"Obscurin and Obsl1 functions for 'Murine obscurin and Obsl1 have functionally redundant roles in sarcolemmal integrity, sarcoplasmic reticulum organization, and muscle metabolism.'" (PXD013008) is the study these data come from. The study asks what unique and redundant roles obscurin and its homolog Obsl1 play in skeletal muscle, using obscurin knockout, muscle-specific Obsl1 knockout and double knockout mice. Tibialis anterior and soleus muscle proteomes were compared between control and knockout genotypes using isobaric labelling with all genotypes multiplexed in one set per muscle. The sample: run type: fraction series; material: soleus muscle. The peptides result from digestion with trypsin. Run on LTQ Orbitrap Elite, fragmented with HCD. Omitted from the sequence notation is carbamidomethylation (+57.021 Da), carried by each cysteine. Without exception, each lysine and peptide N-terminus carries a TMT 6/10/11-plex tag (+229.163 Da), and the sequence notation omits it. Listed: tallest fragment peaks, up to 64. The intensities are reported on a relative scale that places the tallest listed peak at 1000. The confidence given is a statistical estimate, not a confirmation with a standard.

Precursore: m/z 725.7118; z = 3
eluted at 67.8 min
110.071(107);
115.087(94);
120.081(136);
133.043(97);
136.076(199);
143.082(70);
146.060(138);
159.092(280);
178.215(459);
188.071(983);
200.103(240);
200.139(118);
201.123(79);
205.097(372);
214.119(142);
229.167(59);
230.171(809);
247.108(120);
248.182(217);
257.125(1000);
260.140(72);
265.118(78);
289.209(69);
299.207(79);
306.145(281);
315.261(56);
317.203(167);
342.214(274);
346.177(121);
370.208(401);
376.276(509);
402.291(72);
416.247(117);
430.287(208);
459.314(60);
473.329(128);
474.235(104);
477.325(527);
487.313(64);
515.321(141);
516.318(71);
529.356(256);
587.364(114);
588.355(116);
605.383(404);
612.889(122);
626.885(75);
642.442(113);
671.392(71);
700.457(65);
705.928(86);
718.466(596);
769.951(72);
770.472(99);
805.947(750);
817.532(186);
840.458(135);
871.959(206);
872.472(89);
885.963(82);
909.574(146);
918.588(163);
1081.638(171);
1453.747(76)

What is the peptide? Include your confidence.
1. SLVLQRPQTWGDCVTW (99%)

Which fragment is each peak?
  205.097 y1
  306.145 y2
  317.203 b1
  430.287 b2
  529.356 b3
  642.442 b4
  626.885 b9^2
  805.947 b12^2
  885.963 b13^2
  909.574 b6-17
  289.209 a1
  402.291 a2
  133.043 immonium C(cam)
  159.092 immonium W
  230.171 intact tag

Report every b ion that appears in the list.
b1, b2, b3, b4, b9, b12 and b13.

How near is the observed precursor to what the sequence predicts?
The mass error is -0.4 ppm, as the calculated m/z is 725.7121.

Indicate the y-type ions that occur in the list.
y1 and y2.